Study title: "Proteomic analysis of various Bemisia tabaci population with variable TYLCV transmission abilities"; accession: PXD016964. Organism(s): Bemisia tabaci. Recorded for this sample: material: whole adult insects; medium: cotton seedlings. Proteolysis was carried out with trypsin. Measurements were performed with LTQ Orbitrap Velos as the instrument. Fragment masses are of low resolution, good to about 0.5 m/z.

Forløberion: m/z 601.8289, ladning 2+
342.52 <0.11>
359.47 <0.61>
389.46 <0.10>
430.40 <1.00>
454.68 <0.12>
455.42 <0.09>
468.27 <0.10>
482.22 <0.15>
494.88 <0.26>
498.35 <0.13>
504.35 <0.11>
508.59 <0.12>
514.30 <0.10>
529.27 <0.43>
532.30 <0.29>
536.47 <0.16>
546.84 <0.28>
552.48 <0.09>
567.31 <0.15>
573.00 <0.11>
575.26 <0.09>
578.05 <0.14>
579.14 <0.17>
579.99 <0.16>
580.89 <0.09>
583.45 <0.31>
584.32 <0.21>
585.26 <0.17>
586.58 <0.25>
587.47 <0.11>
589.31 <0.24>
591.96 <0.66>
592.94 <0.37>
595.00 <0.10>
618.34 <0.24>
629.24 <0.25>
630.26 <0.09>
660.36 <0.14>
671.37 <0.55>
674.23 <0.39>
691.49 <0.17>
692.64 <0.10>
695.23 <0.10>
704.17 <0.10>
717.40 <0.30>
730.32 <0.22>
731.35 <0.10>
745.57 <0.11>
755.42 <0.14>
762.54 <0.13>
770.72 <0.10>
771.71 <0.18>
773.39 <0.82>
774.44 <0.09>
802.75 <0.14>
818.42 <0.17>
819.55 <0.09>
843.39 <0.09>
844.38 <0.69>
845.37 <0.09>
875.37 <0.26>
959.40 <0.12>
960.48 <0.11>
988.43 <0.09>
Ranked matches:
* VDIGFAAVAPSR [confident, 99%]
Modifications: none; Formula: C54H87N15O16; Explained intensity: 40%; Bond coverage: 7 of 11; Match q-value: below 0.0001; Protein: Large ribosomal subunit protein mL38 (BEMITA_LOCUS10772, A0A9P0AGA6); Protein positions: 52-63; Protein's organism: Bemisia tabaci; Residues whose order the peaks leave open: V1-D2, P10-R12
Assigned peaks:
y4: 430.40
y10^2: 494.88
b5-H2O: 514.30
y5: 529.27
b5: 532.30
y7: 671.37
b7: 674.23
b8-H2O: 755.42
b8: 773.39
b8 iso1: 774.44
y8: 818.42
y8 iso1: 819.55
b9: 844.38
b9 iso1: 845.37
y9: 875.37
y10: 988.43